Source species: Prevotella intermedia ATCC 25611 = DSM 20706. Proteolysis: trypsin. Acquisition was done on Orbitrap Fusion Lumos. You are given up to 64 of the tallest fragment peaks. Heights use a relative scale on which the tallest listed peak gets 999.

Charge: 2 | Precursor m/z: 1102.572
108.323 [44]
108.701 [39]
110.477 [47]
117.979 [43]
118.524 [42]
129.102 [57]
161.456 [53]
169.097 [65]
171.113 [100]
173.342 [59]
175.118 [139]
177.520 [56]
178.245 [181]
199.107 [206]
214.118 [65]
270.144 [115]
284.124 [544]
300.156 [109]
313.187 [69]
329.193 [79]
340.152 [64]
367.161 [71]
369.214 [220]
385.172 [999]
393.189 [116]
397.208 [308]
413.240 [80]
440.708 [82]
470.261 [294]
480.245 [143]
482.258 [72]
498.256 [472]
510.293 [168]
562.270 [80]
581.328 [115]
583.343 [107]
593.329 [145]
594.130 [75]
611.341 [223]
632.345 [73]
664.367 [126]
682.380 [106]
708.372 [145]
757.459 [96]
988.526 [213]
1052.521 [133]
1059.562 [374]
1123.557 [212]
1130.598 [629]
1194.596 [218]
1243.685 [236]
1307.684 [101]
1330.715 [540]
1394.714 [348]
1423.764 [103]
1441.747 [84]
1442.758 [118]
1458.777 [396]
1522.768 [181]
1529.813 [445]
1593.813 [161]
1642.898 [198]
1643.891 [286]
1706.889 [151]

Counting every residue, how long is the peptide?
Length: 21 residues.

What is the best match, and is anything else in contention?
* TPADILAQSLAAC[Carbamidomethyl]ALTTIAM[Oxidation]R [secure]

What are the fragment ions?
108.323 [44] [?]
108.701 [39] [?]
110.477 [47] [?]
117.979 [43] [?]
118.524 [42] [?]
129.102 [57] [?]
161.456 [53] [?]
169.097 [65] [?]
171.113 [100] [a(2)]
173.342 [59] [?]
175.118 [139] [y(1)]
177.520 [56] [?]
178.245 [181] [?]
199.107 [206] [b(2)]
214.118 [65] [?]
270.144 [115] [b(3)]
284.124 [544] [internal PAD]
300.156 [109] [internal ADI]
313.187 [69] [internal LAQ]
329.193 [79] [y(3)-CH4SO]
340.152 [64] [?]
367.161 [71] [b(4)-H2O]
369.214 [220] [?]
385.172 [999] [b(4)]
393.189 [116] [y(3)]
397.208 [308] [internal PADI]
413.240 [80] [internal ADIL]
440.708 [82] [?]
470.261 [294] [a(5)]
480.245 [143] [b(5)-H2O]
482.258 [72] [?]
498.256 [472] [b(5)]
510.293 [168] [internal PADIL]
562.270 [80] [?]
581.328 [115] [internal PADILA]
583.343 [107] [a(6)]
593.329 [145] [b(6)-H2O]
594.130 [75] [?]
611.341 [223] [b(6)]
632.345 [73] [?]
664.367 [126] [b(7)-H2O]
682.380 [106] [b(7)]
708.372 [145] [y(6)]
757.459 [96] [y(7)-CH4SO]
988.526 [213] [y(9)-CH4SO]
1052.521 [133] [y(9)]
1059.562 [374] [y(10)-CH4SO]
1123.557 [212] [y(10)]
1130.598 [629] [y(11)-CH4SO]
1194.596 [218] [y(11)]
1243.685 [236] [y(12)-CH4SO]
1307.684 [101] [y(12)]
1330.715 [540] [y(13)-CH4SO]
1394.714 [348] [y(13)]
1423.764 [103] [?]
1441.747 [84] [?]
1442.758 [118] [?]
1458.777 [396] [y(14)-CH4SO]
1522.768 [181] [y(14)]
1529.813 [445] [y(15)-CH4SO]
1593.813 [161] [y(15)]
1642.898 [198] [y(16)-CH4SO]
1643.891 [286] [y(16)-CH4SO 13C]
1706.889 [151] [y(16)]